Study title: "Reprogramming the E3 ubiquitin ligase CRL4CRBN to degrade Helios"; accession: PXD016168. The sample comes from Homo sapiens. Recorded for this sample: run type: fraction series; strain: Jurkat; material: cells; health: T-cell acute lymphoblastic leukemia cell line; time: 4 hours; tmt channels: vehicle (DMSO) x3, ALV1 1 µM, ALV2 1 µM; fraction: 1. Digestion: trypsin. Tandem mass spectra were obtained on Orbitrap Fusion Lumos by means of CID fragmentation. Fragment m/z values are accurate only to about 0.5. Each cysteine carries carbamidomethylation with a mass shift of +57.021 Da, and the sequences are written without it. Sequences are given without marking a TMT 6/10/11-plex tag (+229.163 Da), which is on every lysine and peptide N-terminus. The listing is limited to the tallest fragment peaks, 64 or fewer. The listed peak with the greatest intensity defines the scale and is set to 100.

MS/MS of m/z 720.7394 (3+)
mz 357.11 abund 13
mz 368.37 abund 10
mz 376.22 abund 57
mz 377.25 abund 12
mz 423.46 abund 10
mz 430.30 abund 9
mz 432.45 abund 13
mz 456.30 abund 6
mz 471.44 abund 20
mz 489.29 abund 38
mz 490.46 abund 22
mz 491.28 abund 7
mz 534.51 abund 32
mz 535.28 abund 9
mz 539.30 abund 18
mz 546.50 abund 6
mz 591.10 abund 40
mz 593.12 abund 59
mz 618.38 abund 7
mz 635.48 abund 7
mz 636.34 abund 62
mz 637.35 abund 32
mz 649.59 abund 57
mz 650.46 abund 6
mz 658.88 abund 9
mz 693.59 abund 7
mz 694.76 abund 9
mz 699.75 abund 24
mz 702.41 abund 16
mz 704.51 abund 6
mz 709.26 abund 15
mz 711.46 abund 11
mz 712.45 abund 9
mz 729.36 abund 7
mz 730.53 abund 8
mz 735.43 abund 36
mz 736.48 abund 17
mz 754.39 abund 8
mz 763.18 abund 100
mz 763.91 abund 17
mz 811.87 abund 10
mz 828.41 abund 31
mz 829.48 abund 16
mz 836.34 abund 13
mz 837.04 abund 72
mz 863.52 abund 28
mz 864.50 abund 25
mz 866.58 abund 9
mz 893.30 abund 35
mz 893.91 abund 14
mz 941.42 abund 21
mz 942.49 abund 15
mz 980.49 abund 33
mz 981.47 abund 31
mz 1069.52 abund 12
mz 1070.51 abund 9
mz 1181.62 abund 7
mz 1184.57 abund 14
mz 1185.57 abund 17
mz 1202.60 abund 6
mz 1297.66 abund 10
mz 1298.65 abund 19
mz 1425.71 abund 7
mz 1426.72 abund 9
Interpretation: PSGEEVLQDIQVM(ox)LK (prob. 99%)
Modifications: oxidation on M13; Error: +2.3 ppm; Share of listed intensity explained: 58%; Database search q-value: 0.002; From protein: DNA replication licensing factor MCM5 (MCM5, P33992); Protein's organism: Homo sapiens; Neutral mass: 2159.196 Da
Ions assigned: 376.22 [y1 +K]; 489.29 [y2 +L]; 636.34 [y3 +M(ox)]; 735.43 [y4 +V]; 368.37 [y4^2+]; 863.52 [y5 +Q]; 432.45 [y5^2+]; 546.50 [y7^2+ +DI]; 729.36 [b5]; 828.41 [b6 +V]; 941.42 [b7 +L]; 471.44 [b7^2+]; 1069.52 [b8 +Q]; 1184.57 [b9 +D]; 593.12 [b9^2+]; 1297.66 [b10 +I]; 649.59 [b10^2+]; 1425.71 [b11 +Q]; 763.18 [b12^2+ +V]; 836.34 [b13^2+ +M(ox)]; 893.30 [b14^2+ +L]; 618.38 [y3-H2O]; 1202.60 [y8-NH3]; 704.51 [b11-H2O^2+]; 377.25 [y1 M+1]; 637.35 [y3 M+1]; 736.48 [y4 M+1]; 829.48 [b6 M+1]; 942.49 [b7 M+1]; 1070.51 [b8 M+1]